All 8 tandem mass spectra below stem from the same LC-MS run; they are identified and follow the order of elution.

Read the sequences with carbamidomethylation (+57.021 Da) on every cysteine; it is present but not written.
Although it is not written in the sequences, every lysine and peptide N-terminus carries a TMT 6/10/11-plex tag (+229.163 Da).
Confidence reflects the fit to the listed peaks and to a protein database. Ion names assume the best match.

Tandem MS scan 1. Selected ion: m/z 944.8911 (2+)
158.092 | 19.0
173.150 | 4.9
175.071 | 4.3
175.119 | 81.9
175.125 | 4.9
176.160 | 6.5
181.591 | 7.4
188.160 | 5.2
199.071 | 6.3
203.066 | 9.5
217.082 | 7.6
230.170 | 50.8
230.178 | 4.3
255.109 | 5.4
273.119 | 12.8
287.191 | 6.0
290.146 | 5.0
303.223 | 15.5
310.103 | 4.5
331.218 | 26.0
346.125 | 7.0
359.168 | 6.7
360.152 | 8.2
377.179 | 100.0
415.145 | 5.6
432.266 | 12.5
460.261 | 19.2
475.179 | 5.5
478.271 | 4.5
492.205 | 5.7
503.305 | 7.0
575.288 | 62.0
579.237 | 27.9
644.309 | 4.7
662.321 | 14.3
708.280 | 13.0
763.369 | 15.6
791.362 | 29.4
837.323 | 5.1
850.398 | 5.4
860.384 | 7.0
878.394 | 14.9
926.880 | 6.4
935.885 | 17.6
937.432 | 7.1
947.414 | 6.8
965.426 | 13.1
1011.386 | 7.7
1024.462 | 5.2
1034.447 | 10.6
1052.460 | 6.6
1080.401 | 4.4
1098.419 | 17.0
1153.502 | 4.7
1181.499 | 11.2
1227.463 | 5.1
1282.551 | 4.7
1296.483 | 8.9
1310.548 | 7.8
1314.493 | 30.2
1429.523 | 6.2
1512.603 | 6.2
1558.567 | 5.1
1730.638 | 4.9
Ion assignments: y1-17 at 158.092; internal-SS at 175.071; y1 at 175.119; internal-SE-18 at 199.071; internal-DS at 203.066; internal-SE at 217.082; whole tag at 230.170; y2-17 at 273.119; y2 at 290.146; a1 at 303.223; b1 at 331.218; internal-SEE at 346.125; y3-18 at 359.168; y3-17 at 360.152; y3 at 377.179; a2 at 432.266; b2 at 460.261; y4-17 at 475.179; y4 at 492.205; b3 at 575.288; y5 at 579.237; b4-18 at 644.309; b4 at 662.321; y6 at 708.280; a5 at 763.369; b5 at 791.362; y7 at 837.323; a6 at 850.398; b6-18 at 860.384; b6 at 878.394; prec-18^2 at 935.885; a7 at 937.432; b7-18 at 947.414; b7 at 965.426; y9 at 1011.386; a8 at 1024.462; b8-18 at 1034.447; b8 at 1052.460; y10-18 at 1080.401; y10 at 1098.419; a9 at 1153.502; b9 at 1181.499; y11 at 1227.463; a10 at 1282.551; y12-18 at 1296.483; b10 at 1310.548; y12 at 1314.493; y13 at 1429.523; b12 at 1512.603; y14 at 1558.567
ID: TEDSESSSEESDSDR
Estimated confidence: almost certain, 99%
Formula: C68[13C]4H114N19[15N]O39
Calculated monoisotopic mass: 1887.7657 Da
Error: +1.1 ppm

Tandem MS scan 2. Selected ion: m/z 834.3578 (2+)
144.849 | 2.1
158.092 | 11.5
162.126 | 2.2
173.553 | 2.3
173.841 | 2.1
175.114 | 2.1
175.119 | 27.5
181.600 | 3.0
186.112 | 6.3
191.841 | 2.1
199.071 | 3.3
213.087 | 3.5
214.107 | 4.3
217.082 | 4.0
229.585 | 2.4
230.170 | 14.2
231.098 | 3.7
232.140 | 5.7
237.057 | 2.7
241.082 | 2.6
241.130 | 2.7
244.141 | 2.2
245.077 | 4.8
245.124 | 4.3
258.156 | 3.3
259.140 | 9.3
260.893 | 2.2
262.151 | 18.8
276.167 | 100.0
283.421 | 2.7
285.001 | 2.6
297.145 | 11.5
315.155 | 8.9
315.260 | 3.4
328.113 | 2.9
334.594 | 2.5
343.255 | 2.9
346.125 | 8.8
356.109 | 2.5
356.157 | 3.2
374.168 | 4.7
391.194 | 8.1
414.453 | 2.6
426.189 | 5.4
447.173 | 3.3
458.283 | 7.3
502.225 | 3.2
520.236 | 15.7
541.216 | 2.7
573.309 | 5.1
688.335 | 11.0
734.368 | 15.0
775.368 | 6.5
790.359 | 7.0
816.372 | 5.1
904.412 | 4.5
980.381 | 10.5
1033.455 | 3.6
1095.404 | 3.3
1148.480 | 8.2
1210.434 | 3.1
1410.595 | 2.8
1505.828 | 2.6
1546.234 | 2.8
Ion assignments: y1-17 at 158.092; y1 at 175.119; whole tag at 230.170; y2-18 at 244.141; y2-17 at 245.124; y2 at 262.151; a1 at 315.260; internal-SEE-18 at 328.113; b1 at 343.255; internal-SEE at 346.125; y3-17 at 374.168; y3 at 391.194; y7^2 at 447.173; b2 at 458.283; y4-18 at 502.225; y4 at 520.236; b3 at 573.309; b4 at 688.335; b5 at 775.368; b6 at 904.412; y8 at 980.381; b7 at 1033.455; y9 at 1095.404; b8 at 1148.480; y10 at 1210.434
ID: LDDDSEEDEESR
Estimated confidence: almost certain, 99%
Formula: C62[13C]4H103N16[15N]O33
Calculated monoisotopic mass: 1666.7009 Da
Error: +0.1 ppm
Protein match: Splicing factor, suppressor of white-apricot homolog (Sfswap, D3ZTQ1)
Species: Rattus norvegicus

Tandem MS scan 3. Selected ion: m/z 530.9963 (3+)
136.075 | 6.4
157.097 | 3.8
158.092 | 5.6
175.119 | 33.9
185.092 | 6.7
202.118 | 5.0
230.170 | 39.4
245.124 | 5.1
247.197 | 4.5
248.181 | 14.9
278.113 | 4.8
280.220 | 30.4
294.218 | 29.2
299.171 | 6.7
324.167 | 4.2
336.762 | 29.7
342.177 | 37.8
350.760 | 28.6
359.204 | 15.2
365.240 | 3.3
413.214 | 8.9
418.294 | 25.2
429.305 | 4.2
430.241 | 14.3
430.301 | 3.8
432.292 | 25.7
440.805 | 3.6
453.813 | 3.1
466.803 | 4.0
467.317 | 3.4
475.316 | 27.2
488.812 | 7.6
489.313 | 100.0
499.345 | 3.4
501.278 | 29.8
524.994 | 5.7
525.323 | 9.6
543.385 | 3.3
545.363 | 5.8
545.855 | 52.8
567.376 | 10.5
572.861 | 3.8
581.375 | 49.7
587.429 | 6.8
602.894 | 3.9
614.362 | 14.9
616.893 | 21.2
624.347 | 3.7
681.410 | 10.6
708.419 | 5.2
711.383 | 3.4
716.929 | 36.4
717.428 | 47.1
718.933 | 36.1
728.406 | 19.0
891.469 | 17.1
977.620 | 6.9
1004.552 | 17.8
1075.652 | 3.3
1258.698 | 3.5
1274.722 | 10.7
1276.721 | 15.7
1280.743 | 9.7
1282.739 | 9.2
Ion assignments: imm. Y at 136.075; internal-PS-28 at 157.097; y1-17 at 158.092; y1 at 175.119; internal-PS at 185.092; whole tag at 230.170; y2-17 at 245.124; internal-YN at 278.113; b1^2 at 294.218; y6-17^2 at 299.171; y3-17 at 342.177; b2^2 at 350.760; y3 at 359.204; y4-17 at 413.214; y4 at 430.241; b3^2 at 432.292; b4^2 at 489.313; y5 at 501.278; prec-18^3 at 524.994; prec-17^3 at 525.323; b5^2 at 545.855; b6-17^2 at 572.861; b6^2 at 581.375; b1 at 587.429; y6 at 614.362; b7^2 at 616.893; y7-17 at 711.383; y7 at 728.406; y8 at 891.469; b4 at 977.620; y9 at 1004.552
ID: KLYNIAAPSR
Estimated confidence: almost certain, 99%
Formula: C67[13C]8H125N17[15N]2O18
Calculated monoisotopic mass: 1589.9659 Da
Error: +0.7 ppm

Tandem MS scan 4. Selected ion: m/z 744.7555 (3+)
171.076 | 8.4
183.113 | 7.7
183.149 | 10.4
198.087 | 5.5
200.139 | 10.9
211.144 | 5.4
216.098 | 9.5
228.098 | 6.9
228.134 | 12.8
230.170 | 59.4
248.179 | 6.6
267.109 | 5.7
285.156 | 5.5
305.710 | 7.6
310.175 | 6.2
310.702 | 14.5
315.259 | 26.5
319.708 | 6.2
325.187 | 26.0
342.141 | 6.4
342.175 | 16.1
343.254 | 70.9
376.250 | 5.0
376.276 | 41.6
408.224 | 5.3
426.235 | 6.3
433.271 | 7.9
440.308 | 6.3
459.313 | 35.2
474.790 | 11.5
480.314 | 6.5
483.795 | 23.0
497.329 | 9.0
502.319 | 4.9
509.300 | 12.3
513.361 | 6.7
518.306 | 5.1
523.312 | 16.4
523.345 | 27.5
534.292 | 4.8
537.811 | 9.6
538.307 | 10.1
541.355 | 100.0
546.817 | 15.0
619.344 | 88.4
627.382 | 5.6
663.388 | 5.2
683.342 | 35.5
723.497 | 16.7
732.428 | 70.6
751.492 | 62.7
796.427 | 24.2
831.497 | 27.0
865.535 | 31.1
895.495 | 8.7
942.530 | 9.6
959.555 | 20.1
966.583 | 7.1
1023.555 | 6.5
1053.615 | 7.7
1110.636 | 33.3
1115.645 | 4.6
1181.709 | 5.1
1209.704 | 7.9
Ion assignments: internal-PL-28 at 183.149; internal-NT-18 at 198.087; internal-LN-28 at 200.139; internal-PL at 211.144; internal-NT at 216.098; internal-LN at 228.134; whole tag at 230.170; internal-GVQ at 285.156; y3-64^2 at 310.175; a1 at 315.259; internal-PLN at 325.187; y3^2 at 342.175; b1 at 343.254; y1 at 376.276; internal-TPLN at 426.235; b2 at 440.308; y2-64 at 459.313; a3 at 513.361; y2 at 523.312; b3-18 at 523.345; b3 at 541.355; y3-64 at 619.344; y3 at 683.342; a5 at 723.497; y4-64 at 732.428; b5 at 751.492; y4 at 796.427; y5-64 at 831.497; b6 at 865.535; y5 at 895.495; y6-64 at 959.555; b7 at 966.583; y6 at 1023.555; b8 at 1053.615; b9 at 1110.636; y8-64 at 1115.645; a10 at 1181.709; b10 at 1209.704
ID: IPTPLNTSGVQVICM(ox)K
Estimated confidence: almost certain, 99%
Formula: C92[13C]8H172N22[15N]2O28S2
Calculated monoisotopic mass: 2231.2423 Da
Error: +1.0 ppm
Protein match: AP-2 complex subunit mu (Ap2m1, P84092)
Species: Rattus norvegicus

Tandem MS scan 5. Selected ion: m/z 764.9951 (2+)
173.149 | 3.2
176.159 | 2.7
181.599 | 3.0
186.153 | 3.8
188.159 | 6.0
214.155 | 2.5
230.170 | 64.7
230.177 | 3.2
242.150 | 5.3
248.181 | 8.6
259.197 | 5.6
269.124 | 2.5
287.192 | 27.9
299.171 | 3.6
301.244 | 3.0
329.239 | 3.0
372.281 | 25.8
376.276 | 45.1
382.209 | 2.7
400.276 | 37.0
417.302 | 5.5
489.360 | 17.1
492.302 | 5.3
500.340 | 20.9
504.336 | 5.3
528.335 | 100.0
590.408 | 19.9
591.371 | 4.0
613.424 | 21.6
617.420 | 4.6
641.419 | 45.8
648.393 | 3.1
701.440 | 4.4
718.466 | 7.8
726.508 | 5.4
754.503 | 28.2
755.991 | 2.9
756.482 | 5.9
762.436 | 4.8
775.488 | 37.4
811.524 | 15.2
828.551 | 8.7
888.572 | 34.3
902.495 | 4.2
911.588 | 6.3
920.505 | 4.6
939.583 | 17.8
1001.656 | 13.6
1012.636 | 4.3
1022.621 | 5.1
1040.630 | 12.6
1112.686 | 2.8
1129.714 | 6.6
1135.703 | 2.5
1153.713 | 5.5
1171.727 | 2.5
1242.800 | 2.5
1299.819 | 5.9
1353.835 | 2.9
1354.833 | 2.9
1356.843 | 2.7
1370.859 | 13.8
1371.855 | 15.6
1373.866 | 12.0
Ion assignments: internal-LQ-28 at 214.155; whole tag at 230.170; internal-LQ at 242.150; a1 at 259.197; b1 at 287.192; internal-LGQ at 299.171; a2 at 372.281; y1 at 376.276; b2 at 400.276; y2 at 489.360; a3 at 500.340; b3 at 528.335; y3 at 590.408; a4 at 613.424; b4 at 641.419; y4-17 at 701.440; y4 at 718.466; a5 at 726.508; b5 at 754.503; prec-18^2 at 755.991; prec-17^2 at 756.482; y5 at 775.488; b6 at 811.524; y6 at 888.572; a7 at 911.588; b7 at 939.583; y7 at 1001.656; a8 at 1012.636; b8-18 at 1022.621; b8 at 1040.630; y8-17 at 1112.686; y8 at 1129.714; b9-18 at 1135.703; b9 at 1153.713; y9 at 1242.800
ID: GLQILGQTLK
Estimated confidence: almost certain, 99%
Formula: C64[13C]8H127N15[15N]2O18
Calculated monoisotopic mass: 1527.9754 Da
Error: +0.2 ppm

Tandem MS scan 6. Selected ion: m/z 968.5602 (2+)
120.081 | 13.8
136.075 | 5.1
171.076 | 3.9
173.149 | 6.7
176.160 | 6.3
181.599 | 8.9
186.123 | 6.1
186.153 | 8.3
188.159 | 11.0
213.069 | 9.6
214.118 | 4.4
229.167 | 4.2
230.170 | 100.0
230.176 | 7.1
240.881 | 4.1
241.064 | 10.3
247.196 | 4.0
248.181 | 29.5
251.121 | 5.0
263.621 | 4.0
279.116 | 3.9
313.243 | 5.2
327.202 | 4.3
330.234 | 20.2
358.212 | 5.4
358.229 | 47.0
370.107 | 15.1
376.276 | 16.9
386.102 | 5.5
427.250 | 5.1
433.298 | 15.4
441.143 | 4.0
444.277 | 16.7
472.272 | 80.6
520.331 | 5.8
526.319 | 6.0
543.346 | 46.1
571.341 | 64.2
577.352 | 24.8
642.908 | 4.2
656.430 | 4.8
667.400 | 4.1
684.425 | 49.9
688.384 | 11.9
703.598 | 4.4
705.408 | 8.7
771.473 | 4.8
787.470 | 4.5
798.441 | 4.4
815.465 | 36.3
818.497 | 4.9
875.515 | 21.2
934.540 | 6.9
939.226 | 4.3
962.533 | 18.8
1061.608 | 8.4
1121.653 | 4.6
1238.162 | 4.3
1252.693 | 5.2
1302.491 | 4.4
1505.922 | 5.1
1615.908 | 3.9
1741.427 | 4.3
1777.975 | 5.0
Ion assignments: imm. F at 120.081; internal-NV-28 at 186.123; internal-NV at 214.118; whole tag at 230.170; internal-MF-28 at 251.121; internal-MF at 279.116; internal-NVI at 327.202; a1 at 330.234; b1 at 358.229; y1 at 376.276; y2 at 433.298; a2 at 444.277; b2 at 472.272; y3 at 520.331; a3 at 543.346; b3 at 571.341; y4 at 577.352; a4 at 656.430; b4-17 at 667.400; b4 at 684.425; y5-17 at 688.384; y5 at 705.408; a5 at 787.470; b5-17 at 798.441; b5 at 815.465; y6 at 818.497; y7 at 875.515; a6 at 934.540; b6 at 962.533; b7 at 1061.608; y9 at 1121.653; y10 at 1252.693
ID: QNVIMFVGLQGSGK
Estimated confidence: almost certain, 99%
Formula: C81[13C]8H148N20[15N]2O23S
Calculated monoisotopic mass: 1935.1017 Da
Error: +2.1 ppm

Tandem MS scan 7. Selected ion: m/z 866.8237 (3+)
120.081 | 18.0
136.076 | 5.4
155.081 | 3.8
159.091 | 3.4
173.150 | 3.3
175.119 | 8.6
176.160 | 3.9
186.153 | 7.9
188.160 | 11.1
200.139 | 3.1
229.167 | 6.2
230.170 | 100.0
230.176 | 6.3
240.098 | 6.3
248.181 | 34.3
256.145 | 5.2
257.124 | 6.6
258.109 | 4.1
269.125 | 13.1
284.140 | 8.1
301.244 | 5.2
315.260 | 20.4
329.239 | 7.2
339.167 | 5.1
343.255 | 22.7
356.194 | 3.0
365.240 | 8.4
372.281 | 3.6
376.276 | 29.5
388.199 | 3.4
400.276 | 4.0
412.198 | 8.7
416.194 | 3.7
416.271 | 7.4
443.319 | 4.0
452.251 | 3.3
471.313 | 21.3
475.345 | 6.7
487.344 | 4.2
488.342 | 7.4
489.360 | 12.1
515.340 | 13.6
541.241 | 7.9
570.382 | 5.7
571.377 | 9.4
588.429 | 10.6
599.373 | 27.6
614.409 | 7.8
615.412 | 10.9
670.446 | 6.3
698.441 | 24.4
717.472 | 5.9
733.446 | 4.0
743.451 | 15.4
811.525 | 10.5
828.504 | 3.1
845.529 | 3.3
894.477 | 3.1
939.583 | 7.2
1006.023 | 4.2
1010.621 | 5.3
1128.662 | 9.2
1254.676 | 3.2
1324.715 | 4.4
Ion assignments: imm. W at 159.091; whole tag at 230.170; internal-QAG at 257.124; a1 at 315.260; b1 at 343.255; internal-QQV at 356.194; y1 at 376.276; internal-PWQ at 412.198; a2 at 443.319; b2 at 471.313; y2 at 489.360; internal-PWQE at 541.241; a3 at 571.377; y3 at 588.429; b3 at 599.373; a4 at 670.446; b4 at 698.441; y4 at 717.472; b5 at 811.525; y5-17 at 828.504; y5 at 845.529; y13^2 at 894.477; b6 at 939.583; b15^2 at 1006.023; b7 at 1010.621; y7 at 1128.662
ID: LQQVLQAGCSRPWQEVLK
Estimated confidence: almost certain, 99%
Formula: C110[13C]8H194N30[15N]2O31S
Calculated monoisotopic mass: 2597.4518 Da
Error: -1.0 ppm
Protein match: Angiotensin-converting enzyme (Ace, P47820)
Species: Rattus norvegicus

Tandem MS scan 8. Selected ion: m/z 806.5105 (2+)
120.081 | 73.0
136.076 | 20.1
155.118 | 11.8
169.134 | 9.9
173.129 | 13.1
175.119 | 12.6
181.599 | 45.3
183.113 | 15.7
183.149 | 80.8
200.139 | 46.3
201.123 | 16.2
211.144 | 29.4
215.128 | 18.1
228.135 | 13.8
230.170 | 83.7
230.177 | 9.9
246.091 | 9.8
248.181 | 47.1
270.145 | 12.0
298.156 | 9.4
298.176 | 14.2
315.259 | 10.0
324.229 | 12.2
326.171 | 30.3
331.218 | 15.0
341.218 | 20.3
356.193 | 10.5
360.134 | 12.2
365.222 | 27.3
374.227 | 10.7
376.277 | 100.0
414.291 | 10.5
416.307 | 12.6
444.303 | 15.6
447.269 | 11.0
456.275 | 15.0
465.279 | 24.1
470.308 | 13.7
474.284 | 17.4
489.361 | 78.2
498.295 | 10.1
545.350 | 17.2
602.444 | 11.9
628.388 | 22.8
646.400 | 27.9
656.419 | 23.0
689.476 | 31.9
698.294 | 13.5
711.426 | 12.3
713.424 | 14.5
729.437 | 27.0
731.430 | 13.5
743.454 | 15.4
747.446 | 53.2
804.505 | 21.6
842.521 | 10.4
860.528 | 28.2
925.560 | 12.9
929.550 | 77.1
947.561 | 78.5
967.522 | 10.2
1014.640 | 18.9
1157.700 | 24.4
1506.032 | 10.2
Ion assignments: y2-18 at 211.144; whole tag at 230.170; internal-ISP at 298.176; y3-18 at 324.229; b1 at 331.218; a2 at 416.307; b2 at 444.303; b3 at 545.350; b4-18 at 628.388; b4 at 646.400; b5-18 at 729.437; b5 at 747.446; b6-18 at 842.521; b6 at 860.528; b7-18 at 929.550; b7 at 947.561; b9 at 1157.700
ID: TITTTISPLLLIP
Estimated confidence: almost certain, 99%
Formula: C73[13C]4H135N14[15N]O21
Calculated monoisotopic mass: 1611.0062 Da
Error: +0.2 ppm
Protein match: Arachidonate 5-lipoxygenase-activating protein (Alox5ap, P20291)
Species: Rattus norvegicus

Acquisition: The sample under study is from Rattus norvegicus. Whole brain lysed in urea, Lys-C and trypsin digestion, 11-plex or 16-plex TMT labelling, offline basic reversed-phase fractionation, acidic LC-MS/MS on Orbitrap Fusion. Cleavage enzyme: trypsin. The instrument in this experiment was Orbitrap Fusion; ions were fragmented by HCD.